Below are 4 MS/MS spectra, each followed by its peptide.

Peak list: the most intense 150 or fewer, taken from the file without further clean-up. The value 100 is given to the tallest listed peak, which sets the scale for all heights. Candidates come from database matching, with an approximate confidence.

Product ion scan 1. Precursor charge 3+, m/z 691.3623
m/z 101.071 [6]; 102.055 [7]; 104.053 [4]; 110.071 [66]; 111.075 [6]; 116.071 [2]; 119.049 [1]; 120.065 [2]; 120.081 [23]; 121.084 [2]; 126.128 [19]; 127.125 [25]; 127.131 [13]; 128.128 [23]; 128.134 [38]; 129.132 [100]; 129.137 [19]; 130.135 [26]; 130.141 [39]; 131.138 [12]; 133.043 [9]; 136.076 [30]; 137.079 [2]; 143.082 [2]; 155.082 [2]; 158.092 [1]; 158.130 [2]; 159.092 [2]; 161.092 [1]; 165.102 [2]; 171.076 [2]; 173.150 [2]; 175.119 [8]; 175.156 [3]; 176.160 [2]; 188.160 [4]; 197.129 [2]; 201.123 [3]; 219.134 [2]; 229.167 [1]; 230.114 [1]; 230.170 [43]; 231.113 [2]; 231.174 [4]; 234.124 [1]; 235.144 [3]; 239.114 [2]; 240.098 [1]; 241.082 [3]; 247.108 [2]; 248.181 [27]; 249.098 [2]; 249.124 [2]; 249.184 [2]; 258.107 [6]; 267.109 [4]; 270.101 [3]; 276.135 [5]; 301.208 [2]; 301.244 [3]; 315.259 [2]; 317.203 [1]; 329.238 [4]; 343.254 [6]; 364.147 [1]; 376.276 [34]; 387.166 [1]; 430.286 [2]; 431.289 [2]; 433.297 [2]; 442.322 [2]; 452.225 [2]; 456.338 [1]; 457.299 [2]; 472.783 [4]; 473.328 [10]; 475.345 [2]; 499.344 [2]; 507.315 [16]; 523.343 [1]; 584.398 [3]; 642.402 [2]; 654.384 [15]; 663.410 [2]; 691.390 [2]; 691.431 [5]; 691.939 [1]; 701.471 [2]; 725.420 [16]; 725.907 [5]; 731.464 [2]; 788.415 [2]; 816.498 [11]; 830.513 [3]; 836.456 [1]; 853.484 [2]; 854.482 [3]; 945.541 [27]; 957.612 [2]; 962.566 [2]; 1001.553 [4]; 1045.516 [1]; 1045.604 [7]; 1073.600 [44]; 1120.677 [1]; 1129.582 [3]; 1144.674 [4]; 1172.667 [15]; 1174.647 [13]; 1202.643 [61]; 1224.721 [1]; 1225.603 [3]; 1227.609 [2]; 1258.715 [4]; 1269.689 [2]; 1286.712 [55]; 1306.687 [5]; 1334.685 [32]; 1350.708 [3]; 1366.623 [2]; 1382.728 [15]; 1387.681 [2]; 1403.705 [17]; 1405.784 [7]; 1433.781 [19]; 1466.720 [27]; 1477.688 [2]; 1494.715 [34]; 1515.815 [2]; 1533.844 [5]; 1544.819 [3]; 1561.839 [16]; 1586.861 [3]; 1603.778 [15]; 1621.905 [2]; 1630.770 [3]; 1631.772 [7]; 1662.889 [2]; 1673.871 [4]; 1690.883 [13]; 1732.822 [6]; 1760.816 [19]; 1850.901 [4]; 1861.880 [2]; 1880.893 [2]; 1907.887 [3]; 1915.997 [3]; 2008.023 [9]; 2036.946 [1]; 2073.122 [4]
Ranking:
* (tmt)-NK(tmt)DQEVNFQEYVT	0.99
Calculated mass: 2071.0628 Da
Mass error: +1.1 ppm
Termini: one end was not made by the enzyme
Order not fixed by the main ion series: N1-K2
Annotation:
mz,ion
101.071,immonium Q
102.055,y1-H2O
120.065,y1
120.081,immonium F
121.084,immonium F isotope
126.128,reporter
127.125,reporter
127.131,reporter
128.128,reporter
128.134,reporter
129.132,reporter
129.137,reporter
130.135,reporter
130.141,reporter
131.138,reporter
136.076,immonium Y
137.079,immonium Y isotope
201.123,y2-H2O
219.134,y2
230.170,tag ion
231.174,tag ion isotope
472.783,b4 2+
701.471,b2
816.498,b3
1045.604,a5
1073.600,b5
1144.674,a6
1172.667,b6
1258.715,a7
1269.689,b7-NH3
1286.712,b7
1405.784,a8
1433.781,b8
1533.844,a9
1544.819,b9-NH3
1561.839,b9
1662.889,a10
1690.883,b10

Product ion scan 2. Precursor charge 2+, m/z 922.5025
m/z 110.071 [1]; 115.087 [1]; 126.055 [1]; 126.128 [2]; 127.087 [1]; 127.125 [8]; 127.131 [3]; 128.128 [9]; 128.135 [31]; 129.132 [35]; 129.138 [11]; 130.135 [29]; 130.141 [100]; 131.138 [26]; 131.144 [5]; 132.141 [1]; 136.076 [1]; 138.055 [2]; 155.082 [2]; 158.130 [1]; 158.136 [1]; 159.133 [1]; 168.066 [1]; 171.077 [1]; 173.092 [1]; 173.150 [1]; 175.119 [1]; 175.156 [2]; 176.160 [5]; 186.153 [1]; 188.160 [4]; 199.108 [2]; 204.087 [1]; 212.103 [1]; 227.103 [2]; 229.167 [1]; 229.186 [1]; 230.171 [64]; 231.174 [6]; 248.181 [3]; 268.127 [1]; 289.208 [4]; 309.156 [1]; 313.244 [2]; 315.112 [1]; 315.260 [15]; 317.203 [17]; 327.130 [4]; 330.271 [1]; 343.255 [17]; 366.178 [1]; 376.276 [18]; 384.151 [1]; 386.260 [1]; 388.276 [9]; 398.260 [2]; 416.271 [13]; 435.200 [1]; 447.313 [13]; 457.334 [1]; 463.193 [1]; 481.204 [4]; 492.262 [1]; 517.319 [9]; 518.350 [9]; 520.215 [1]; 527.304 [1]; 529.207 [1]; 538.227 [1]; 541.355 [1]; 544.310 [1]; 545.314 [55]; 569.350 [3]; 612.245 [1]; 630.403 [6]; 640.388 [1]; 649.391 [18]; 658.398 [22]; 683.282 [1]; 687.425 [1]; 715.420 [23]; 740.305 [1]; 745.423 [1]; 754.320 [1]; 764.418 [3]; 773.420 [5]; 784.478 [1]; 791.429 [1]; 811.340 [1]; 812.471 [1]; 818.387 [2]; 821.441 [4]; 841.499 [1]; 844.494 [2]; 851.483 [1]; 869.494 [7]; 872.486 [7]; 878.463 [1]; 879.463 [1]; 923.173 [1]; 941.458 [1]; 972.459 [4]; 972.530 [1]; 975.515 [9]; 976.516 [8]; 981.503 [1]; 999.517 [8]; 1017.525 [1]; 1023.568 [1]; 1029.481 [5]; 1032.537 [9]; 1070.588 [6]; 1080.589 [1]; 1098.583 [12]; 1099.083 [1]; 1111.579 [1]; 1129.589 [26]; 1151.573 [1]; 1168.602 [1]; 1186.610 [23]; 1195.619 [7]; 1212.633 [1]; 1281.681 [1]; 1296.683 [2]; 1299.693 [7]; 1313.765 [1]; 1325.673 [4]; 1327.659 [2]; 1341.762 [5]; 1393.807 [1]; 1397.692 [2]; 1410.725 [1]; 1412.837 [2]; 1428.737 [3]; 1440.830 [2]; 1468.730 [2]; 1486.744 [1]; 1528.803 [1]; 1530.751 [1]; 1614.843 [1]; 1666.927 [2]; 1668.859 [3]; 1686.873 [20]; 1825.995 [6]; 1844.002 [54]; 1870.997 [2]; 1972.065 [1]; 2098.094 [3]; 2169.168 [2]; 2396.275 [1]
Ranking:
* (tmt)-SVELGPGPGGDMAAK(tmt)	0.99
Calculated mass: 1842.9915 Da
Mass error: -0.6 ppm
Termini: one end was not made by the enzyme
Order not fixed by the main ion series: none
Annotation:
mz,ion
126.128,reporter
127.087,int. GP-CO
127.125,reporter
127.131,reporter
128.128,reporter
128.135,reporter
129.132,reporter
129.138,reporter
130.135,reporter
130.141,reporter
131.138,reporter
131.144,reporter
132.141,reporter isotope
155.082,int. GP
212.103,int. GPG
230.171,tag ion
231.174,tag ion isotope
289.208,a1
309.156,int. GPGP
317.203,b1
327.130,int. PGGD
366.178,int. PGPGG
376.276,y1
388.276,a2
398.260,b2-H2O
416.271,b2
447.313,y2
481.204,int. PGPGGD
517.319,a3
518.350,y3
527.304,b3-H2O
529.207,int. PGGDMA
545.314,b3
630.403,a4
640.388,b4-H2O
649.391,y4
658.398,b4
687.425,a5
715.420,b5
764.418,y5
784.478,a6
812.471,b6
821.441,y6
841.499,a7
851.483,b7-H2O
869.494,b7
878.463,y7
975.515,y8
976.516,y8 isotope
1023.568,b9
1032.537,y9
1080.589,b10
1111.579,y10-H2O
1129.589,y10
1168.602,y11-H2O
1186.610,y11
1195.619,b11
1281.681,y12-H2O
1299.693,y12
1397.692,b13
1410.725,y13-H2O
1428.737,y13
1468.730,b14
1844.002,precursor

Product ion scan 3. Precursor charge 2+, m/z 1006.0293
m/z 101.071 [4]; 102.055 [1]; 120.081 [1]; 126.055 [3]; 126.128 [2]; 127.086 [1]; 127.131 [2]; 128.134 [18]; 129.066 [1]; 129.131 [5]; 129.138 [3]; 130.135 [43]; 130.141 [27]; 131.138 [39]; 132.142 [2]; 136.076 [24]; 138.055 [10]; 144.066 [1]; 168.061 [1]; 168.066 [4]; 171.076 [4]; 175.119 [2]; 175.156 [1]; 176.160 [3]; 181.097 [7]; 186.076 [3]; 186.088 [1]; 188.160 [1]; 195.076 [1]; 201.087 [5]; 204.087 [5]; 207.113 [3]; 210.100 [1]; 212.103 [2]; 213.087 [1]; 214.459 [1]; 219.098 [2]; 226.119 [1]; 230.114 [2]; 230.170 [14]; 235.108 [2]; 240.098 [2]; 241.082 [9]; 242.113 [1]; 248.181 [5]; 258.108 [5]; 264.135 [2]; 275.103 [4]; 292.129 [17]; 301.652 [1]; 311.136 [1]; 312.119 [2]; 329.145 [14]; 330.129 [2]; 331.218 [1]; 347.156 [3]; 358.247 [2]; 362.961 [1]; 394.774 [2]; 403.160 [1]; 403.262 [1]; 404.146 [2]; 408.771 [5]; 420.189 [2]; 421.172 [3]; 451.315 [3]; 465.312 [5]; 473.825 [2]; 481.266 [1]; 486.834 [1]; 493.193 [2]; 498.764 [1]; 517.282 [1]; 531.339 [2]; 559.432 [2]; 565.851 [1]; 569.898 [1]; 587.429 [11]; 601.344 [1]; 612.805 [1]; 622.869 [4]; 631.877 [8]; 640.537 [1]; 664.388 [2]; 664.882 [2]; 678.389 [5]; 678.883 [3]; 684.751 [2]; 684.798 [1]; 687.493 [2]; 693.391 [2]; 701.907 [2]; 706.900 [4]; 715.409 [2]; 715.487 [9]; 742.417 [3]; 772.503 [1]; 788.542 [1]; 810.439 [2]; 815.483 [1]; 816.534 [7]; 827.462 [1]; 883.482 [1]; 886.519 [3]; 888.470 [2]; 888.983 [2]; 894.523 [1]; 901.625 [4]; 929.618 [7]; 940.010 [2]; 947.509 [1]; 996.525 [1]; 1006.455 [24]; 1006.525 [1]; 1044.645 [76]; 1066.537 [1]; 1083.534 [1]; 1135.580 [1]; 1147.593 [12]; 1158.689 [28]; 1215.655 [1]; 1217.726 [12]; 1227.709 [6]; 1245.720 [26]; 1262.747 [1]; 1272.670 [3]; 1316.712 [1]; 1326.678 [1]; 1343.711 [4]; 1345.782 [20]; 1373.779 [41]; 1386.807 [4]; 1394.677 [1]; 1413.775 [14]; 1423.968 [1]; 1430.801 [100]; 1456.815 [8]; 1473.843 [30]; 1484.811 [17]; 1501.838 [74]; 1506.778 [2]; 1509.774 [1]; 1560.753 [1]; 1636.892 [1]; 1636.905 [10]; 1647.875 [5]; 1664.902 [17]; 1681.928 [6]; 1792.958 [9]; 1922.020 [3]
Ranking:
* (tmt)-K(tmt)QTIDNSQGAYQEA	0.99
Calculated mass: 2010.0424 Da
Mass error: +0.8 ppm
Termini: one end was not made by the enzyme
Order not fixed by the main ion series: E13-A14
Annotation:
mz,ion
101.071,immonium Q
102.055,immonium E
126.128,reporter
127.131,reporter
128.134,reporter
129.066,int. GA
129.131,reporter
129.138,reporter
130.135,reporter
130.141,reporter
131.138,reporter
132.142,reporter isotope
136.076,immonium Y
186.088,int. QG
201.087,y2-H2O
207.113,int. AY-CO
212.103,int. QT-H2O
219.098,y2
230.114,int. QT
230.170,tag ion
235.108,int. AY
240.098,int. QE-H2O
258.108,int. QE
264.135,int. YQ-CO
292.129,int. YQ
329.145,y3-H2O
330.129,y3-NH3
347.156,y3
403.160,int. YQE-H2O
420.189,int. QGAY
421.172,int. YQE
493.193,y4-NH3
559.432,a1
587.429,b1
678.389,b8-H2O 2+
687.493,a2
706.900,b9-H2O 2+
715.487,b2
742.417,b10-H2O 2+
788.542,a3
816.534,b3
888.470,b12-NH3 2+
901.625,a4
929.618,b4
1044.645,b5
1158.689,b6
1217.726,a7
1227.709,b7-H2O
1245.720,b7
1345.782,a8
1373.779,b8
1413.775,b9-NH3
1430.801,b9
1473.843,a10
1484.811,b10-NH3
1501.838,b10
1636.905,a11
1647.875,b11-NH3
1664.902,b11
1792.958,b12

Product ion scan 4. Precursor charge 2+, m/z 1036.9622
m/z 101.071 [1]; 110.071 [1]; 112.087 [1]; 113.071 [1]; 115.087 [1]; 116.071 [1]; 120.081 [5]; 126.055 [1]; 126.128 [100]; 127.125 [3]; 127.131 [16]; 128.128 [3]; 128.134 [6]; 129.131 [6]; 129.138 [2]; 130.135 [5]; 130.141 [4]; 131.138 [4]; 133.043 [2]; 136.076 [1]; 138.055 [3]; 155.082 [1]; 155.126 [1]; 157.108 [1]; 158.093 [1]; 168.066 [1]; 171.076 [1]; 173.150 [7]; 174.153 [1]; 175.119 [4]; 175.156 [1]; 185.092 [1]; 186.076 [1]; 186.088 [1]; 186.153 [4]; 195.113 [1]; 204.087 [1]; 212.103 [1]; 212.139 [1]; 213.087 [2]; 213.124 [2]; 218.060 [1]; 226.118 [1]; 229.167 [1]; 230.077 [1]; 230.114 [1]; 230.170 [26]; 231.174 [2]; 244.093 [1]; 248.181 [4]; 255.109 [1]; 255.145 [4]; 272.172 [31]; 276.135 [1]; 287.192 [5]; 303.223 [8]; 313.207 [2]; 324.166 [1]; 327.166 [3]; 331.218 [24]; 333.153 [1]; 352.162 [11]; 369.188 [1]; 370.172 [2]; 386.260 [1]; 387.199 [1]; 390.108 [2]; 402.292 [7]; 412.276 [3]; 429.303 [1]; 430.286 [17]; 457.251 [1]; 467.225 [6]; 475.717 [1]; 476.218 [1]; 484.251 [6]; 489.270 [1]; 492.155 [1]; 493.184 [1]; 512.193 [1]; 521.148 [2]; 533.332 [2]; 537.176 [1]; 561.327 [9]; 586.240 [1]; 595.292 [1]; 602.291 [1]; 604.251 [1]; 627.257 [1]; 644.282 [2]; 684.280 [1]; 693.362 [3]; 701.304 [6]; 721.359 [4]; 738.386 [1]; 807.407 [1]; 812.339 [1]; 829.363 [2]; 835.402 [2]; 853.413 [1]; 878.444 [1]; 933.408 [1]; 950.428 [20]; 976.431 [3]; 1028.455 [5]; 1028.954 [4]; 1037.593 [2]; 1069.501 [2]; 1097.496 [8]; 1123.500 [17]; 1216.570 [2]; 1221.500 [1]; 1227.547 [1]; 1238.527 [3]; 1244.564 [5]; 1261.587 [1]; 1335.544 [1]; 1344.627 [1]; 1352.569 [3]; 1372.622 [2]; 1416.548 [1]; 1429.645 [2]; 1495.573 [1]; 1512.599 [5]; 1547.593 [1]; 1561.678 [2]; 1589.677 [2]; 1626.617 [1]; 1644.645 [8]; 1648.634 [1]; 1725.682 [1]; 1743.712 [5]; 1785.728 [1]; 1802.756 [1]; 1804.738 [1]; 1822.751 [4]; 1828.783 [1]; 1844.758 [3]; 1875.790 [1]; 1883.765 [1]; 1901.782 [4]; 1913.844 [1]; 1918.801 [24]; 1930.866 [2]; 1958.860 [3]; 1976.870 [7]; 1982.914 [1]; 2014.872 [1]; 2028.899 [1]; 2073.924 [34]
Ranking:
* (tmt)-TVMC(cam)NDFFQGC(cam)PDRP	0.99
Calculated mass: 2071.9117 Da
Mass error: -0.9 ppm
Termini: one end was not made by the enzyme
Order not fixed by the main ion series: none
Annotation:
mz,ion
101.071,immonium Q
112.087,immonium R-NH3
116.071,y1
120.081,immonium F
126.128,reporter
127.125,reporter
127.131,reporter
128.128,reporter
128.134,reporter
129.131,reporter
129.138,reporter
130.135,reporter
130.141,reporter
131.138,reporter
133.043,immonium C(cam)
158.093,int. QG-CO
185.092,int. PD-CO
186.088,int. QG
213.087,int. PD
218.060,int. GC(cam)
230.077,int. ND
230.170,tag ion
231.174,tag ion isotope
255.145,y2-NH3
272.172,y2
276.135,int. FQ
303.223,a1
331.218,b1
333.153,int. FQG
369.188,y3-H2O
370.172,y3-NH3
387.199,y3
390.108,int. C(cam)ND
402.292,a2
412.276,b2-H2O
430.286,b2
467.225,y4-NH3
484.251,y4
493.184,int. FQGC(cam)
521.148,int. MC(cam)ND
533.332,a3
537.176,int. C(cam)NDF
561.327,b3
627.257,y5-NH3
644.282,y5
684.280,y6-NH3
693.362,a4
701.304,y6
721.359,b4
807.407,a5
812.339,y7-NH3
829.363,y7
835.402,b5
933.408,b6-NH3
950.428,b6
976.431,y8
1028.455,precursor-NH3 2+
1028.954,precursor-NH3 2+ isotope
1069.501,a7
1097.496,b7
1123.500,y9
1216.570,a8
1221.500,y10-NH3
1227.547,b8-NH3
1238.527,y10
1244.564,b8
1335.544,y11-NH3
1344.627,a9
1352.569,y11
1372.622,b9
1429.645,b10
1495.573,y12-NH3
1512.599,y12
1561.678,a11
1589.677,b11
1626.617,y13-NH3
1725.682,y14-NH3

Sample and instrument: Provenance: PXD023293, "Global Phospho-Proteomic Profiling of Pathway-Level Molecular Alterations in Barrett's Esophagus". The sample material stems from Homo sapiens. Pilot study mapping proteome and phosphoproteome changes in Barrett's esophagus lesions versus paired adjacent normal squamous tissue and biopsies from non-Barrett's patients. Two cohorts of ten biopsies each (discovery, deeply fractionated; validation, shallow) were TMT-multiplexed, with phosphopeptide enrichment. Cleavage enzyme: trypsin. Instrument = Q Exactive HF-X. Peaks come from MaxQuant's processed lists, in which most multiply charged fragments are given as 1+.